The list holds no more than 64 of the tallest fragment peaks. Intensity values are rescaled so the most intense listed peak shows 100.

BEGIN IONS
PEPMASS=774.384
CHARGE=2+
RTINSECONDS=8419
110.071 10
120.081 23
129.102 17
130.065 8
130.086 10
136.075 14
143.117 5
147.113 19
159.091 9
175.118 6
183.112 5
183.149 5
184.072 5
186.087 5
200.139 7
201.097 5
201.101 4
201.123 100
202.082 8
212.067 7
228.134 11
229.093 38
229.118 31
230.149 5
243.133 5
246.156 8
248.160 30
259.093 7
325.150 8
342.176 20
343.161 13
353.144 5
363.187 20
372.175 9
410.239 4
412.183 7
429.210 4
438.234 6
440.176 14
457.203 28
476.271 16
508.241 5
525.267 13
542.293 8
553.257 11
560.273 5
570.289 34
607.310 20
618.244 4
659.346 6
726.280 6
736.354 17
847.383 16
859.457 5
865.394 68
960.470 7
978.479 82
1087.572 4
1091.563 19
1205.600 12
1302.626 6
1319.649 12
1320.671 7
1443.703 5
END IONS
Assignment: DINNLIEEMLDTK (confidence 0.99)
Modified residues: none
Molecular formula: C65H110N16O25S
Calculated mass: 1546.7549 Da
Matched intensity: 78%
Bond coverage: 11 of 12
Residues whose order the peaks leave open: D1-I2
Matched peaks: 129.10 y1-H2O, 130.09 y1-NH3, 147.11 y1, 200.14 internal-IN-CO, 201.10 internal-NN-CO, 201.12 a2, 228.13 internal-IN, 229.09 internal-NN, 229.12 b2, 230.15 y2-H2O, 243.13 internal-IE, 248.16 y2, 259.09 internal-EE, 325.15 b3-H2O, 342.18 internal-INN, 343.16 b3, 363.19 y3, 372.18 internal-IEE, 429.21 a4, 440.18 b4-NH3, 457.20 b4, 476.27 y4, 542.29 a5, 553.26 b5-NH3, 570.29 b5, 607.31 y5, 736.35 y6, 847.38 y7-H2O, 865.39 y7, 960.47 y8-H2O, 978.48 y8, 1091.56 y9, 1205.60 y10, 1302.63 y11-NH3, 1319.65 y11

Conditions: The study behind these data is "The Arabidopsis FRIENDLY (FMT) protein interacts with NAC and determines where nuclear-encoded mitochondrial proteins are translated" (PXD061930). Species of origin: Arabidopsis thaliana. Sample conditions: material: seedlings; time: 8 days growth, 6 h biotin labelling; medium: liquid medium; extract: streptavidin-purified biotinylated proteins, on-bead trypsin digest. The proteins were cleaved with trypsin. MS instrument: Q Exactive Plus.